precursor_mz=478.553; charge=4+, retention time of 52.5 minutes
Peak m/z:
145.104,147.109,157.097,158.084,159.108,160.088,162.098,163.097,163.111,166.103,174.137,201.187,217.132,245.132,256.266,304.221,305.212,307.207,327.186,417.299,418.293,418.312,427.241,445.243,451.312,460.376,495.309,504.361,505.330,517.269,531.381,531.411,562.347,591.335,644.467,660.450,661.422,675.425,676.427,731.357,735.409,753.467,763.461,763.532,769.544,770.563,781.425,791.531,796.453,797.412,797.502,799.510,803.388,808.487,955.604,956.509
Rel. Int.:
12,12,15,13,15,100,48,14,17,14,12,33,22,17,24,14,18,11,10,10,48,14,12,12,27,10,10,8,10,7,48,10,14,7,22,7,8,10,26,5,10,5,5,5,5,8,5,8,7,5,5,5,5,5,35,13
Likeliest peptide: [iTRAQ8plex]-LLLFPFLSPQK[iTRAQ8plex] (very strong)
Formula: C80[13C]14H151N19[15N]2O20
Cleavages seen: 7 of 10
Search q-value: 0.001
Protein: Prostacyclin synthase (Ptgis, O35074)
Location: 384-394
Organism: Mus musculus
Observed mass: 1910.183 Da
Order not shown by the fragments: P5-L7, P9-Q10
Annotated peaks:
mz,ion
305.212,intact tag
418.293,b1
445.243,PFLS internal
451.312,y1
531.381,b2
562.347,y2-NH3
644.467,b3
676.427,y3
763.461,y4
763.532,a4
791.531,b4

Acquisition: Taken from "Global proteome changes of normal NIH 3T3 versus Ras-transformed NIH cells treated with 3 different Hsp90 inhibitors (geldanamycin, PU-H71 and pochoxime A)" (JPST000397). Sample from Mus musculus. Sample details: material: cultured fibroblast cells; time: 24 h treatment; medium: DMEM with 10% fetal bovine serum; mixed in run: normal NIH-3T3 and Ras-transformed NIH-3T3 cells treated with vehicle (DMSO), geldanamycin, PU-H71 or pochoxime A. The digesting enzyme was trypsin. The instrument used was TripleTOF 5600.